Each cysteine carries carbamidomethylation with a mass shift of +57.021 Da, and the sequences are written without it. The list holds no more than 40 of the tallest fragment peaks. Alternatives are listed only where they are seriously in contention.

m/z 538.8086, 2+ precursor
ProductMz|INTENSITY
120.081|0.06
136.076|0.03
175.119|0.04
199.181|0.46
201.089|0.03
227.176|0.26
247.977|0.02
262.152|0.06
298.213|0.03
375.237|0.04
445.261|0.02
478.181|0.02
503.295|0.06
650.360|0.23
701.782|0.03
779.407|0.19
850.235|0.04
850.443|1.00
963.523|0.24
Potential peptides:
#1 ILAEFQLSR, probability 0.99
PTMs: none
Monoisotopic mass: 1075.6026 Da
Intensity explained: 94%
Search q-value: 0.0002
Source protein: Pre-mRNA-processing factor 19 (RvY_14355-1, A0A1D1VQZ9)
Protein positions: 254-262
Observed mass: 1075.603 Da
Fragment matches: y1 = 175.12, y2 = 262.15, y3 = 375.24, y4 = 503.30, y5 = 650.36, y6 = 779.41, y7 = 850.44, y8 = 963.52, b2 = 227.18, b3 = 298.21, a2 = 199.18, internal AE = 201.09, immonium F = 120.08

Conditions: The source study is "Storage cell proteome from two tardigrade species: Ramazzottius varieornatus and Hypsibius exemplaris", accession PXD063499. Organisms in this study: Ramazzottius varieornatus and Hypsibius exemplaris. Sample conditions: material: storage cells; treatment: starved 48 h. Cleaved with trypsin. Acquisition: HCD on Orbitrap Exploris 480.